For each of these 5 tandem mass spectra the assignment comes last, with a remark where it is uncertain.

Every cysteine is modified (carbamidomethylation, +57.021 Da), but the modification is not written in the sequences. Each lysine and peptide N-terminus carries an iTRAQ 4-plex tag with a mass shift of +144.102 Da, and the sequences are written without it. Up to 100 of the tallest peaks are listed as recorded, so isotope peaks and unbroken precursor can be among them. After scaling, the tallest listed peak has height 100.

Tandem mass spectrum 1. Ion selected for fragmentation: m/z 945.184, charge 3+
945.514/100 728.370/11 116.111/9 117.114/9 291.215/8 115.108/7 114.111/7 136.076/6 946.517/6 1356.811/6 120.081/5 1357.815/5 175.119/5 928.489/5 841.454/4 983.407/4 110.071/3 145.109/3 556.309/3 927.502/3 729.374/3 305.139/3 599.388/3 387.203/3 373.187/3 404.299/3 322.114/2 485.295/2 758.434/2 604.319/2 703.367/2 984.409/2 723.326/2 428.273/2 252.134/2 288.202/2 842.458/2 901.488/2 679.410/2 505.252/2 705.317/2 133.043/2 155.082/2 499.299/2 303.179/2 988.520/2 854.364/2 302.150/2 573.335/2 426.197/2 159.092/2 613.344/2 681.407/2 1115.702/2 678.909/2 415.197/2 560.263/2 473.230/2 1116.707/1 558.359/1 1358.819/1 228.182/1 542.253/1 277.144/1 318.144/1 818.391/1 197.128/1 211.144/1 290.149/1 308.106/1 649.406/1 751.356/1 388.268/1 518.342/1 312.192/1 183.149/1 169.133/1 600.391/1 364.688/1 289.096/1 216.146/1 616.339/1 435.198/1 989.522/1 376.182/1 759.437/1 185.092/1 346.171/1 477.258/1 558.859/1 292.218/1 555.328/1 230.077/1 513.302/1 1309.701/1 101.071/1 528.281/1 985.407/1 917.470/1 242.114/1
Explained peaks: 175.119 = y1 +R, 288.202 = y2 +L, 599.388 = y5 +PLT, 1115.702 = y8 +PFK, 558.359 = y8++, 1356.811 = y11 +PGS, 678.909 = y11++, 216.146 = b1 +A, 303.179 = b2 +S, 499.299 = b4 +PV, 613.344 = b5 +N, 728.370 = b6 +D, 841.454 = b7 +I, 988.520 = b8 +F, 242.114 = int PGS, 312.192 = int PLT, 426.197 = int PVND, 758.434 = int PGSPFK, 101.071 = Imm-Q, 120.081 = Imm-F, 133.043 = Imm-C(cam), 145.109 = whole tag, 114.111 = reporter, 115.108 = reporter, 116.111 = reporter, 117.114 = reporter, 558.859 = y8++ 13C, 600.391 = y5 13C, 679.410 = y11++ 13C, 729.374 = b6 13C, 759.437 = int PGSPFK 13C, 842.458 = b7 13C, 989.522 = b8 13C, 1116.707 = y8 13C, 1357.815 = y11 13C, 1358.819 = y11 13C2
Peptide matches:
- ASPVNDIFCQSLPGSPFKPLTLR via the M+1 peak	firm
Explained intensity: 33% | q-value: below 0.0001 | Precursor neutral mass: 2832.530 Da (M+1 peak)

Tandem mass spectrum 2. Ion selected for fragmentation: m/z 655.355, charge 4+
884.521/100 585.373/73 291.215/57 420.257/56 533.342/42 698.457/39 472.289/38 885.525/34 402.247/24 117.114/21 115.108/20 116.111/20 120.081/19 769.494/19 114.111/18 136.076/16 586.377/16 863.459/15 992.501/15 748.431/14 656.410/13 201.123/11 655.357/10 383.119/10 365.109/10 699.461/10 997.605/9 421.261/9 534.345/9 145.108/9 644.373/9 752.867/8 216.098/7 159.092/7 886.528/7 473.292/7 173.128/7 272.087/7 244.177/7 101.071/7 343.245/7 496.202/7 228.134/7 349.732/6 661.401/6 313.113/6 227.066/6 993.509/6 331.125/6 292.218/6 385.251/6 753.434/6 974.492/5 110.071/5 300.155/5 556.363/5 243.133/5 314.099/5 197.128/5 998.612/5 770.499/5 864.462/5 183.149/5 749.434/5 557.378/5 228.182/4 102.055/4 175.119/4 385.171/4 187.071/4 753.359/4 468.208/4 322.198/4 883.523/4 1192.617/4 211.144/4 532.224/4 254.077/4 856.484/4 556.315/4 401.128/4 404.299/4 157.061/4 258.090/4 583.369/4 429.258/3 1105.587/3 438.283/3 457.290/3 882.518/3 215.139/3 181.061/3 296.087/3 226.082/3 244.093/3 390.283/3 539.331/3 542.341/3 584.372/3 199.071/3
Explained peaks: 291.215 = y1 +K, 420.257 = y2 +E, 533.342 = y3 +I, 661.401 = y4 +Q, 748.431 = y5 +S, 863.459 = y6 +D, 992.501 = y7 +E, 1105.587 = y8 +L, 1192.617 = y9 +S, 244.177 = b1 +V, 343.245 = b2 +V, 472.289 = b3 +E, 585.373 = b4 +L, 698.457 = b5 +L, 769.494 = b6 +A, 884.521 = b7 +D, 997.605 = b8 +I, 402.247 = y2-H2O, 644.373 = y4-NH3, 322.198 = y4-H2O++, 974.492 = y7-H2O, 752.867 = y12-H2O++, 753.359 = y12-NH3++, 557.378 = a4, 655.357 = precursor++++, 173.128 = int SL-CO, 187.071 = int AD, 201.123 = int SL, 215.139 = int EL-CO, 216.098 = int SQ, 228.134 = int VQ, 243.133 = int EL, 244.093 = int QN(deam), 300.155 = int LAD, 313.113 = int QN(deam)S-H2O, 331.125 = int QN(deam)S, 101.071 = Imm-Q, 102.055 = Imm-E, 145.108 = whole tag, 114.111 = reporter, 115.108 = reporter, 116.111 = reporter, 117.114 = reporter, 292.218 = y1 13C, 421.261 = y2 13C, 473.292 = b3 13C, 534.345 = y3 13C, 586.377 = b4 13C, 699.461 = b5 13C, 749.434 = y5 13C, 770.499 = b6 13C, 864.462 = y6 13C, 885.525 = b7 13C, 886.528 = b7 13C2, 993.509 = y7 13C, 998.612 = b8 13C
Peptide matches:
- VVELLADIVQN(deam)SSLEDSQIEK	fair
- VVELLADIVQ(deam)NSSLEDSQIEK	speculative
Precursor neutral mass: 2617.391 Da

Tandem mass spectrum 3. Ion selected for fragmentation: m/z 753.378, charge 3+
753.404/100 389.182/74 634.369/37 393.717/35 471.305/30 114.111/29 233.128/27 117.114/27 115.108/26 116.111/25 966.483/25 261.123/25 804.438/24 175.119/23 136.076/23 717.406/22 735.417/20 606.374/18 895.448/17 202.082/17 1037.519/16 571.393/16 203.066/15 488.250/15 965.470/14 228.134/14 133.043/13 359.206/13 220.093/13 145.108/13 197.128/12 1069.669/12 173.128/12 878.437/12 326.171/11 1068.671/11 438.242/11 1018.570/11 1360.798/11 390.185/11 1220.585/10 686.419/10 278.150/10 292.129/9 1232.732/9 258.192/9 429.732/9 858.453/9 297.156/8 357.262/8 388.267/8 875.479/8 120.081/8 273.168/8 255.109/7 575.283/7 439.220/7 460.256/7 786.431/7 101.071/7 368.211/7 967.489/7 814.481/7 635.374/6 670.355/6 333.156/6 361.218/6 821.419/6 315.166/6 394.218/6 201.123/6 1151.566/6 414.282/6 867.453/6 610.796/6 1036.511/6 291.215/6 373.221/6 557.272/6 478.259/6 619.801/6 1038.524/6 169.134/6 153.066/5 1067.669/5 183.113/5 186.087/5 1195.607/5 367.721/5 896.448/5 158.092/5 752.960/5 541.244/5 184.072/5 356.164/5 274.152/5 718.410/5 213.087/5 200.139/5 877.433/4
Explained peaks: 291.215 = y1 +K, 557.272 = y8++, 258.192 = b1 +L, 373.221 = b2 +D, 460.256 = b3 +S, 717.406 = b5 +RT, 359.206 = b5++, 877.433 = b6 +C, 439.220 = b6++, 120.081 = Imm-F, 133.043 = Imm-C(cam), 145.108 = whole tag, 114.111 = reporter, 115.108 = reporter, 116.111 = reporter, 117.114 = reporter, 718.410 = b5 13C, 878.437 = b6 13C
Peptide matches:
- LDSRTCVAPDVFAENM(ox)K via the M+1 peak	tentative
Precursor neutral mass: 2257.112 Da (M+1 peak)

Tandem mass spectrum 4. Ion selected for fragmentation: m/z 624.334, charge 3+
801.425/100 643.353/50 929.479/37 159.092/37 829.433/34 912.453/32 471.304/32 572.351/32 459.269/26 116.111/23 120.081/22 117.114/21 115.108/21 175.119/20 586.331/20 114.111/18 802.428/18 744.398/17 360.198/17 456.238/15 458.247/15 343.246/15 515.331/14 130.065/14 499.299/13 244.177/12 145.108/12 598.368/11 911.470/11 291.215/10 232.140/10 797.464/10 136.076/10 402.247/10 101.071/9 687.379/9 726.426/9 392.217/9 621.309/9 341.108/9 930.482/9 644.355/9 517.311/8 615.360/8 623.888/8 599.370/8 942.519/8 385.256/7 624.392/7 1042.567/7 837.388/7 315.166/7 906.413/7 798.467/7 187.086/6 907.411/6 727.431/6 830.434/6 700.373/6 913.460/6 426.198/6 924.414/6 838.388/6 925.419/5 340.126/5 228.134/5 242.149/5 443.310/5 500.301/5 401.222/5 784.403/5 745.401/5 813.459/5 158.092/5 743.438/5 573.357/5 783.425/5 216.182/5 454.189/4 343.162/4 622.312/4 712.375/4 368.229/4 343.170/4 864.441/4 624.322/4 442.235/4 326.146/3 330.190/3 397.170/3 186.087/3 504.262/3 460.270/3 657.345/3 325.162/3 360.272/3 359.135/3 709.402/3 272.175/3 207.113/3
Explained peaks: 175.119 = y1 +R, 232.140 = y2 +G, 360.198 = y3 +Q, 459.269 = y4 +V, 572.351 = y5 +I, 687.379 = y6 +D, 744.398 = y7 +G, 801.425 = y8 +G, 929.479 = y9 +Q, 1042.567 = y10 +I, 244.177 = b1 +V, 343.246 = b2 +V, 471.304 = b3 +Q, 586.331 = b4 +N(deam), 643.353 = b5 +G, 829.433 = b6 +W, 942.519 = b7 +I, 158.092 = y1-NH3, 343.170 = y3-NH3, 911.470 = y9-H2O, 912.453 = y9-NH3, 456.238 = y9-H2O++, 216.182 = a1, 443.310 = a3, 615.360 = a5, 186.087 = int QG, 228.134 = int VQ, 242.149 = int IQ, 343.162 = int VQN(deam), 359.135 = int N(deam)GW, 101.071 = Imm-Q, 159.092 = Imm-W, 145.108 = whole tag, 114.111 = reporter, 115.108 = reporter, 116.111 = reporter, 117.114 = reporter, 460.270 = y4 13C, 573.357 = y5 13C, 644.355 = b5 13C, 745.401 = y7 13C, 802.428 = y8 13C, 830.434 = b6 13C, 913.460 = y9-NH3 13C, 930.482 = y9 13C
Peptide matches:
- VVQN(deam)GWIQGGDIVQGR	firm
Explained intensity: 67% | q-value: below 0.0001 | Precursor neutral mass: 1869.980 Da

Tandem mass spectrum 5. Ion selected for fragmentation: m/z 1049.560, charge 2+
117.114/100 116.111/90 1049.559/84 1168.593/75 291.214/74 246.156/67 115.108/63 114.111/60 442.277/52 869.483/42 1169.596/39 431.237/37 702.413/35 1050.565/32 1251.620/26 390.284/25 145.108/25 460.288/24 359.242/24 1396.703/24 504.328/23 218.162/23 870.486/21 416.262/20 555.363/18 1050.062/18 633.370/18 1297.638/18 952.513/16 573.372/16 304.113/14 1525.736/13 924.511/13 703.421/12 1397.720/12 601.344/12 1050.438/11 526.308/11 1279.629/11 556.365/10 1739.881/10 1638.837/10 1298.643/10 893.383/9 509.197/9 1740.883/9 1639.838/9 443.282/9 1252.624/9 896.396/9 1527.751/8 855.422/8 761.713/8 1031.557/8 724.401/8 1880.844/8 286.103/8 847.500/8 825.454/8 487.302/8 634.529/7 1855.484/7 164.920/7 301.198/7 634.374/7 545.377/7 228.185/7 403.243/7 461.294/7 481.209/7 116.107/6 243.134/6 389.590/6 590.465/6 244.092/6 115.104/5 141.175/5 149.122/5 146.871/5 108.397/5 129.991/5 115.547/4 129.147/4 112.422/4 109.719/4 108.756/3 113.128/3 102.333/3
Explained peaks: 291.214 = y1 +K, 390.284 = y2 +V, 504.328 = y3 +N, 633.370 = y4 +E, 847.500 = y6 +TI, 1168.593 = y9 +PSD(na), 1297.638 = y10 +E, 1396.703 = y11 +V, 1525.736 = y12 +E, 1638.837 = y13 +L, 1739.881 = y14 +T, 246.156 = b1 +T, 359.242 = b2 +I, 460.288 = b3 +T, 573.372 = b4 +L, 702.413 = b5 +E, 1251.620 = b10, 487.302 = y3-NH3, 1279.629 = y10-H2O, 442.277 = b3-H2O, 555.363 = b4-H2O, 218.162 = a1, 545.377 = a4, 1049.559 = precursor++, 243.134 = int LE, 244.092 = int EN, 145.108 = whole tag, 114.111 = reporter, 115.104 = reporter, 115.108 = reporter, 116.107 = reporter, 116.111 = reporter, 117.114 = reporter, 443.282 = b3-H2O 13C, 461.294 = b3 13C, 556.365 = b4-H2O 13C, 634.374 = y4 13C, 703.421 = b5 13C, 1050.062 = precursor++ 13C, 1050.565 = precursor++ 13C2, 1169.596 = y9 13C, 1252.624 = b10 13C, 1298.643 = y10 13C, 1639.838 = y13 13C, 1740.883 = y14 13C
Peptide matches:
- TITLEVEPSDTIENVK with a sodium ion in place of a proton (+21.982 Da) (unlocalised)	good
Precursor neutral mass: 2097.105 Da

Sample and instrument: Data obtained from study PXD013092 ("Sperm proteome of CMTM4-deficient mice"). Source organism: Mus musculus. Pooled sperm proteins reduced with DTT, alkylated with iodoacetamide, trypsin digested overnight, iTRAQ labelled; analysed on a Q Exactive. Proteins were cut into peptides with trypsin. Instrument = Q Exactive.